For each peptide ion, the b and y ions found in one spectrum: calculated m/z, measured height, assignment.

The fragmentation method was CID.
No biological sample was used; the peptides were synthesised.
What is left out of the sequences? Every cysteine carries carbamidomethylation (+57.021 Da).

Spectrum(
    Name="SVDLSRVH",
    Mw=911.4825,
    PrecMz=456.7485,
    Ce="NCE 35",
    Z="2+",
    data=[(156.077, 18, "y(1)"), (187.108, 24, "b(2)"), (255.145, 4, "y(2)"), (302.135, 31, "b(3)"), (306.185, 7, "y(5)^2+"), (363.698, 67, "y(6)^2+"), (411.246, 12, "y(3)"), (413.233, 10, "y(7)^2+"), (415.219, 5, "b(4)"), (498.278, 52, "y(4)"), (502.251, 2, "b(5)"), (611.362, 28, "y(5)"), (658.352, 8, "b(6)"), (726.389, 100, "y(6)"), (757.420, 43, "b(7)")]
)

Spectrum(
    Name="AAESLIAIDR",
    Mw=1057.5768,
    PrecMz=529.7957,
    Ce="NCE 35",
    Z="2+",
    data=[(175.119, 5, "y(1)"), (272.124, 5, "b(3)"), (290.146, 22, "y(2)"), (359.156, 4, "b(4)"), (403.230, 35, "y(3)"), (458.759, 11, "y(8)^2+"), (472.240, 52, "b(5)"), (474.267, 71, "y(4)"), (494.277, 3, "y(9)^2+"), (585.324, 41, "b(6)"), (587.351, 100, "y(5)"), (656.361, 28, "b(7)"), (700.435, 12, "y(6)"), (769.445, 19, "b(8)"), (787.467, 17, "y(7)"), (884.472, 4, "b(9)"), (916.510, 10, "y(8)")]
)

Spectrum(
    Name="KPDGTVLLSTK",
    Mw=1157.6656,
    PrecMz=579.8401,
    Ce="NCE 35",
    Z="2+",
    data=[(226.155, 27, "b(2)"), (248.160, 7, "y(2)"), (335.193, 20, "y(3)"), (341.182, 17, "b(3)"), (448.277, 12, "y(4)"), (499.251, 2, "b(5)"), (506.787, 12, "b(10)^2+"), (515.793, 56, "y(10)^2+"), (561.361, 24, "y(5)"), (598.320, 5, "b(6)"), (660.429, 10, "y(6)"), (711.404, 15, "b(7)"), (761.477, 5, "y(7)"), (818.498, 51, "y(8)"), (824.488, 24, "b(8)"), (911.520, 15, "b(9)"), (933.525, 71, "y(9)"), (1012.567, 20, "b(10)"), (1030.578, 100, "y(10)")]
)

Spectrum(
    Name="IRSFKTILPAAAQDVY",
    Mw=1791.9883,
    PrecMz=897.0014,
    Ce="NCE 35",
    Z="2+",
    data=[(504.293, 2, "b(4)"), (524.235, 2, "y(4)"), (595.272, 1, "y(5)"), (599.869, 2, "b(11)^2+"), (632.388, 10, "b(5)"), (635.388, 6, "b(12)^2+"), (666.309, 1, "y(6)"), (699.417, 10, "b(13)^2+"), (733.436, 4, "b(6)"), (756.930, 76, "b(14)^2+"), (806.464, 55, "b(15)^2+"), (834.399, 49, "y(8)"), (840.459, 1, "y(15)^2+"), (846.520, 25, "b(7)"), (947.483, 13, "y(9)"), (959.604, 100, "b(8)"), (1056.656, 4, "b(9)"), (1060.567, 2, "y(10)"), (1127.693, 12, "b(10)"), (1161.615, 2, "y(11)"), (1198.731, 15, "b(11)"), (1269.768, 9, "b(12)"), (1289.710, 1, "y(12)"), (1397.826, 1, "b(13)"), (1523.810, 1, "y(14)")]
)

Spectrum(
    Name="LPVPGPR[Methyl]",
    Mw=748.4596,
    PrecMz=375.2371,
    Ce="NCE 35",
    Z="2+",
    data=[(189.135, 69, "y(1)"), (211.144, 21, "b(2)"), (220.634, 8, "y(4)^2+"), (270.169, 13, "y(5)^2+"), (286.187, 2, "y(2)"), (310.213, 48, "b(3)"), (318.695, 38, "y(6)^2+"), (343.209, 6, "y(3)"), (407.265, 1, "b(4)"), (440.262, 100, "y(4)"), (539.330, 19, "y(5)"), (561.340, 2, "b(6)"), (636.383, 5, "y(6)")]
)

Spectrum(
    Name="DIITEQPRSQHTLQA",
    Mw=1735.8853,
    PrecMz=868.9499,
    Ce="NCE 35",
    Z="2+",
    data=[(331.198, 2, "y(3)"), (342.202, 3, "b(3)"), (432.245, 1, "y(4)"), (443.250, 3, "b(4)"), (519.278, 1, "y(9)^2+"), (569.304, 7, "y(5)"), (572.293, 3, "b(5)"), (583.307, 2, "y(10)^2+"), (647.829, 2, "y(11)^2+"), (653.331, 12, "b(11)^2+"), (697.363, 3, "y(6)"), (698.352, 19, "y(12)^2+"), (700.351, 4, "b(6)"), (703.855, 30, "b(12)^2+"), (754.894, 15, "y(13)^2+"), (760.397, 32, "b(13)^2+"), (784.395, 3, "y(7)"), (797.404, 3, "b(7)"), (811.436, 20, "y(14)^2+"), (824.426, 100, "b(14)^2+"), (940.496, 2, "y(8)"), (953.505, 4, "b(8)"), (1037.549, 43, "y(9)"), (1040.537, 3, "b(9)"), (1165.607, 12, "y(10)"), (1168.596, 16, "b(10)"), (1294.650, 5, "y(11)"), (1305.655, 13, "b(11)"), (1395.698, 7, "y(12)"), (1406.702, 5, "b(12)"), (1519.786, 4, "b(13)")]
)

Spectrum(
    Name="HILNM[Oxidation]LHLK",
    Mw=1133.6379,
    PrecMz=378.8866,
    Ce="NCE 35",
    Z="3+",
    data=[(130.602, 19, "y(2)^2+"), (147.113, 25, "y(1)"), (199.132, 12, "y(3)^2+"), (251.150, 88, "b(2)"), (255.674, 6, "y(4)^2+"), (260.197, 44, "y(2)"), (313.160, 88, "b(5)^2+"), (329.191, 12, "y(5)^2+"), (364.234, 38, "b(3)"), (369.702, 19, "b(6)^2+"), (397.256, 69, "y(3)"), (438.231, 75, "b(7)^2+"), (442.755, 81, "y(7)^2+"), (478.277, 69, "b(4)"), (494.773, 31, "b(8)^2+"), (499.297, 50, "y(8)^2+"), (510.340, 100, "y(4)"), (625.313, 31, "b(5)"), (657.375, 12, "y(5)"), (738.397, 19, "b(6)"), (771.418, 12, "y(6)")]
)

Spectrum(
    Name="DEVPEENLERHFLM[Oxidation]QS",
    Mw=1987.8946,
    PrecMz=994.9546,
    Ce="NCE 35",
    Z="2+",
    data=[(344.145, 1, "b(3)"), (381.144, 7, "y(3)"), (494.228, 6, "y(4)"), (606.281, 2, "b(10)^2+"), (641.296, 5, "y(5)"), (674.810, 9, "b(11)^2+"), (699.283, 3, "b(6)"), (710.338, 6, "y(11)^2+"), (748.344, 15, "b(12)^2+"), (774.859, 3, "y(12)^2+"), (778.355, 13, "y(6)"), (804.886, 32, "b(13)^2+"), (813.326, 2, "b(7)"), (823.386, 100, "y(13)^2+"), (872.920, 42, "y(14)^2+"), (878.404, 49, "b(14)^2+"), (926.410, 3, "b(8)"), (934.456, 37, "y(7)"), (937.441, 35, "y(15)^2+"), (942.433, 74, "b(15)^2+"), (1055.453, 5, "b(9)"), (1063.499, 10, "y(8)"), (1176.583, 5, "y(9)"), (1211.554, 18, "b(10)"), (1290.626, 12, "y(10)"), (1348.613, 20, "b(11)"), (1419.669, 4, "y(11)"), (1495.681, 21, "b(12)"), (1548.711, 2, "y(12)"), (1608.765, 18, "b(13)"), (1645.764, 13, "y(13)")]
)

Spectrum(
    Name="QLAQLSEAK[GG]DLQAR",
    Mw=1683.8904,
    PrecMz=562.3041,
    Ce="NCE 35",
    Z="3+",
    data=[(175.119, 6, "y(1)"), (242.150, 3, "b(2)"), (244.153, 5, "y(4)^2+"), (246.156, 9, "y(2)"), (301.666, 2, "y(5)^2+"), (313.187, 5, "b(3)"), (374.215, 100, "y(3)"), (422.735, 28, "y(6)^2+"), (441.246, 15, "b(4)"), (458.254, 37, "y(7)^2+"), (487.299, 61, "y(4)"), (522.775, 11, "y(8)^2+"), (542.293, 4, "b(9)^2+"), (554.330, 15, "b(5)"), (566.291, 5, "y(9)^2+"), (599.807, 52, "b(10)^2+"), (602.326, 38, "y(5)"), (622.833, 61, "y(10)^2+"), (656.349, 96, "b(11)^2+"), (686.863, 22, "y(11)^2+"), (720.378, 4, "b(12)^2+"), (722.381, 45, "y(12)^2+"), (755.897, 16, "b(13)^2+"), (770.404, 5, "b(7)"), (778.923, 4, "y(13)^2+"), (841.441, 2, "b(8)"), (844.464, 5, "y(6)"), (915.501, 1, "y(7)"), (1198.606, 1, "b(10)")]
)

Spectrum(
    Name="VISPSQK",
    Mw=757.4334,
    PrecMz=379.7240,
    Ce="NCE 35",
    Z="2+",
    data=[(213.160, 32, "b(2)"), (273.648, 2, "y(5)^2+"), (300.192, 6, "b(3)"), (362.203, 4, "y(3)"), (459.256, 7, "y(4)"), (546.288, 100, "y(5)"), (659.372, 3, "y(6)")]
)

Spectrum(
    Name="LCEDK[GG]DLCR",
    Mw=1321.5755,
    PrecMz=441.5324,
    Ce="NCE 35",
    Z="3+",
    data=[(175.119, 8, "y(1)"), (224.620, 4, "y(3)^2+"), (274.122, 24, "b(2)"), (282.134, 2, "y(4)^2+"), (335.150, 48, "y(2)"), (380.668, 16, "b(5)^2+"), (403.165, 100, "b(3)"), (448.234, 30, "y(3)"), (460.716, 12, "y(6)^2+"), (494.724, 13, "b(7)^2+"), (518.192, 22, "b(4)"), (525.238, 29, "y(7)^2+"), (563.261, 36, "y(4)"), (574.739, 3, "b(8)^2+"), (605.253, 99, "y(8)^2+"), (760.329, 2, "b(5)"), (875.356, 3, "b(6)")]
)

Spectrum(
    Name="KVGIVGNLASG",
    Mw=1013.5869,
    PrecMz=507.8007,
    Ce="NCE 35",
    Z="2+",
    data=[(163.071, 23, "y(2)"), (228.171, 2, "b(2)"), (234.108, 5, "y(3)"), (285.192, 3, "b(3)"), (347.193, 3, "y(4)"), (391.250, 3, "b(8)^2+"), (398.276, 43, "b(4)"), (426.769, 11, "b(9)^2+"), (461.235, 26, "y(5)"), (470.285, 47, "b(10)^2+"), (497.345, 32, "b(5)"), (518.257, 13, "y(6)"), (554.366, 4, "b(6)"), (617.325, 39, "y(7)"), (668.409, 8, "b(7)"), (730.409, 1, "y(8)"), (781.493, 24, "b(8)"), (787.431, 6, "y(9)"), (852.530, 100, "b(9)")]
)

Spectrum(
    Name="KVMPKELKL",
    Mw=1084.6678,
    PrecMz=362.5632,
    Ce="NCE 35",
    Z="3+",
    data=[(132.102, 2, "y(1)"), (357.204, 100, "b(6)^2+"), (373.281, 2, "y(3)"), (429.760, 5, "y(7)^2+"), (477.794, 12, "b(8)^2+"), (479.294, 10, "y(8)^2+"), (502.324, 3, "y(4)"), (727.471, 2, "y(6)")]
)

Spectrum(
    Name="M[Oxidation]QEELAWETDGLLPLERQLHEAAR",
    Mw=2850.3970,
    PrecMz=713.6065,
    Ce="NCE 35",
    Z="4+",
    data=[(276.101, 3, "b(2)"), (317.193, 2, "y(3)"), (405.144, 3, "b(3)"), (440.577, 10, "y(11)^3+"), (446.236, 2, "y(4)"), (478.272, 4, "y(12)^3+"), (490.773, 2, "y(8)^2+"), (515.967, 2, "y(13)^3+"), (534.186, 4, "b(4)"), (534.974, 10, "y(14)^3+"), (555.294, 3, "y(9)^2+"), (573.316, 4, "y(15)^3+"), (583.295, 4, "y(5)"), (606.999, 23, "y(16)^3+"), (611.836, 4, "y(10)^2+"), (647.271, 11, "b(5)"), (650.013, 19, "y(17)^3+"), (660.363, 100, "y(11)^2+"), (696.379, 9, "y(6)"), (716.905, 3, "y(12)^2+"), (718.308, 10, "b(6)"), (735.719, 9, "y(19)^3+"), (773.447, 25, "y(13)^2+"), (801.957, 56, "y(14)^2+"), (802.730, 18, "b(20)^3+"), (816.427, 8, "y(21)^3+"), (824.437, 1, "y(7)"), (845.744, 2, "b(21)^3+"), (859.471, 71, "y(15)^2+"), (869.423, 2, "b(22)^3+"), (902.128, 4, "y(23)^3+"), (904.387, 12, "b(7)"), (909.995, 63, "y(16)^2+"), (974.516, 24, "y(17)^2+"), (1033.430, 7, "b(8)"), (1067.556, 8, "y(18)^2+"), (1103.074, 4, "y(19)^2+"), (1306.526, 4, "b(11)"), (1419.610, 2, "b(12)")]
)